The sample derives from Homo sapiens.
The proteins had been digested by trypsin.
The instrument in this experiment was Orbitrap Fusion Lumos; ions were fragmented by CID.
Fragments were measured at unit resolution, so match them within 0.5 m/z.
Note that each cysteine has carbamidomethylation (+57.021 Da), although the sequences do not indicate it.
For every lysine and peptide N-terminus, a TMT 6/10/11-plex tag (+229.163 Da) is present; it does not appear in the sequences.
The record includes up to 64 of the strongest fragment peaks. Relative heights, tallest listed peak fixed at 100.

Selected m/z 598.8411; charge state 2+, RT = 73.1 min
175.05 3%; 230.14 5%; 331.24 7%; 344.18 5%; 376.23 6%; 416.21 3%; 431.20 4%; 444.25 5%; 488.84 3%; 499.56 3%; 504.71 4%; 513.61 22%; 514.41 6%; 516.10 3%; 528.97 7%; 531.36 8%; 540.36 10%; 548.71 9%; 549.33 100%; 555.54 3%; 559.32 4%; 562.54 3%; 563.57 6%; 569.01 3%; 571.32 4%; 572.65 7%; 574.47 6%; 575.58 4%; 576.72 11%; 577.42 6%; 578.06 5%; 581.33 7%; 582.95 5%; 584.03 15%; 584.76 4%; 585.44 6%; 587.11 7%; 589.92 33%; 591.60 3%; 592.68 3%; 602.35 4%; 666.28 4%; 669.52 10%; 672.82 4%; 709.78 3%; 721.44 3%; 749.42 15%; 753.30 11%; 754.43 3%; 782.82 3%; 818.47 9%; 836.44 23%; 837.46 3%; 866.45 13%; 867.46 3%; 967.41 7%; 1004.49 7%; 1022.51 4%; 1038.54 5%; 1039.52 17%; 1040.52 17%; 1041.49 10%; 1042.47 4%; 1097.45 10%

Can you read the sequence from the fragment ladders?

The precursor appears at m/z 598.8411 with charge 2+; its neutral mass is 1195.668 Da.

y series, reading in from the C-terminus, initial value water plus a proton (19.018):
y1 175.05: +156.03 = R
y(n) 666.28: +491.23 = a gap, not read here
y(n) 753.30: +87.02 = S
y(n) 866.45: +113.15 = L/I
Last y ion to MH+: 330.22 = T with the terminal +229.16

b series, read from the N-terminus, starting from a proton (1.007):
b1 331.24: +330.23 = T with the terminal +229.16
b2 444.25: +113.01 = L/I
b3 531.36: +87.11 = S
b4 602.35: +70.99 = A
b5 749.42: +147.07 = F
b6 836.44: +87.02 = S
b7 1022.51: +186.07 = W
Step from the final b ion to the whole peptide (MH+ - H2O): 156.15 = R

The peptide that matches is TLSAFSWR, with a calculated mass of 1195.655 Da. Note that the steps do not separate L from I.

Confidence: firm
Peak assignments: 175.05: y1, 331.24: b1, 344.18: y2-NH3, 416.21: a2, 431.20: y3-NH3, 444.25: b2, 531.36: b3, 589.92: prec-H2O++, 602.35: b4, 666.28: y5, 721.44: a5, 749.42: b5, 753.30: y6, 754.43: y6 iso1, 818.47: b6-H2O, 836.44: b6, 837.46: b6 iso1, 866.45: y7, 867.46: y7 iso1, 1004.49: b7-H2O, 1022.51: b7